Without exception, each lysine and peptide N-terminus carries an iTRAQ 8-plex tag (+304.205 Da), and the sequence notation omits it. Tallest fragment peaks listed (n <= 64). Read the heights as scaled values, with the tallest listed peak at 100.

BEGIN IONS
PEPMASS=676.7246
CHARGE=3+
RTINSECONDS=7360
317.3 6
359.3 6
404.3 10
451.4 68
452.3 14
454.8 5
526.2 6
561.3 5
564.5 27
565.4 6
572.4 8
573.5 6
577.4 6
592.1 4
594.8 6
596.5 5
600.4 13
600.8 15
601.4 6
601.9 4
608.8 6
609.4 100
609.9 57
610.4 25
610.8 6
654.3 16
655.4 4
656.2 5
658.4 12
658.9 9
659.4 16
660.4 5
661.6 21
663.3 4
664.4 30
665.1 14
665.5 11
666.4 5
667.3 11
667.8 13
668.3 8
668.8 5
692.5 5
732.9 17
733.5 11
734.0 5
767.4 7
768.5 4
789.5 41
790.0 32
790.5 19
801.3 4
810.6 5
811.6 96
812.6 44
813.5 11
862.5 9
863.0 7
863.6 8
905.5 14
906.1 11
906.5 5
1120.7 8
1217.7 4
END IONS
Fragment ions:
451.4 → y1
564.5 → y2
692.5 → y3
1120.7 → y7
1217.7 → y8
609.4 → y8²⁺
404.3 → b1
664.4 → b3
811.6 → b4
732.9 → b10²⁺
789.5 → b11²⁺
600.4 → y8-H2O²⁺
452.3 → y1 iso1
565.4 → y2 iso1
812.6 → b4 iso1
Proposed sequence: VFIFPPSDEQLK (99%)
PTMs: only the fixed ones; Matched intensity: 49%; Stretches of unproven order: F2-I3, P6-E9

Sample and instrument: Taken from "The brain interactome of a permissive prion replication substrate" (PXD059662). Organism: Mus musculus. Conditions of this sample: material: brain; treatment: in vivo formaldehyde crosslinking (transcardiac perfusion); extract: anti-PrP immunoprecipitation eluate (HuM-D18 Fab), tryptic peptides. Cleavage enzyme: trypsin. Spectra were recorded on Orbitrap Fusion using CID fragmentation. The fragment scans are low resolution (about ±0.5 m/z).